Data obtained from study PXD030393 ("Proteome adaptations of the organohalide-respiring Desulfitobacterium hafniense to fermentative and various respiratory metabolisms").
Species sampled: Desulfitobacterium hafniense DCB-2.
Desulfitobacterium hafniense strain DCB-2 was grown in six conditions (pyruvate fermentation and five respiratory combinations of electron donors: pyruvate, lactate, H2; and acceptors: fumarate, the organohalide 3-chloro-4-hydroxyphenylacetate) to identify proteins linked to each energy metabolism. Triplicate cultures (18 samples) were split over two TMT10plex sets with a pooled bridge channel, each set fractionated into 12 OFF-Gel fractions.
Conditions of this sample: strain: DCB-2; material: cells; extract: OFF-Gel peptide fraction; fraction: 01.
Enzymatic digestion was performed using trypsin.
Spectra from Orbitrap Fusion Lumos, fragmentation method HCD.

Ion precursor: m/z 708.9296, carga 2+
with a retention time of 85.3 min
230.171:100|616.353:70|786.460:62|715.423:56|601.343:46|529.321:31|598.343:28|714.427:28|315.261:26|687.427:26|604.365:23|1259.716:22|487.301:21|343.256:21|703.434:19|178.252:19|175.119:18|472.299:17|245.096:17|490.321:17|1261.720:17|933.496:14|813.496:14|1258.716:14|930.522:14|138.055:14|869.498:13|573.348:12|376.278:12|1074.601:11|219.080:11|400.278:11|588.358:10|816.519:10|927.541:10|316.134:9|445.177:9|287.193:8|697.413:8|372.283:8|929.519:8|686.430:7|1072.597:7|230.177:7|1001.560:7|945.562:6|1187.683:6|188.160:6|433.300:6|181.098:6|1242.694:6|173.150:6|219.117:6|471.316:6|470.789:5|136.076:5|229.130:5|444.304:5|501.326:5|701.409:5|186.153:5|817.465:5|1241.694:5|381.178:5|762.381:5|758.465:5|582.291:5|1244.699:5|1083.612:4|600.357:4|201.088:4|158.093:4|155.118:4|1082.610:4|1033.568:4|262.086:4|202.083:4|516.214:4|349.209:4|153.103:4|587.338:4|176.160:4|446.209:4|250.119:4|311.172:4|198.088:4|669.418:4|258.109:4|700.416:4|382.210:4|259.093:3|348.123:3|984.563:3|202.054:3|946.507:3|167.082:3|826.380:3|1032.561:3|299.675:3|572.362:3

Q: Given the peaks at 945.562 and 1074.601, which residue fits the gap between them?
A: That is a gap of 129.039, so it matches glutamate (E) (residue mass 129.043).

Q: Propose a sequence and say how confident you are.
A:
- (tmt)-IEEIVNGGK(tmt) (99%)

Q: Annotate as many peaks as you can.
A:
230.17,cleaved tag
601.34,b3
714.43,b4
315.26,a1
604.37,y4
343.26,b1
703.43,y5
472.30,b2
490.32,y3
813.50,b5
573.35,a3
376.28,y1
1074.60,y8
816.52,y6
927.54,b6
686.43,a4
945.56,y7
433.30,y2
444.30,a2
587.34,y4-NH3
700.42,precursor-NH3²⁺
984.56,b7

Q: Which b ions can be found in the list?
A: b1, b2, b3, b4, b5, b6 and b7.

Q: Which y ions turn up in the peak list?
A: y1, y2, y3, y4, y5, y6, y7 and y8.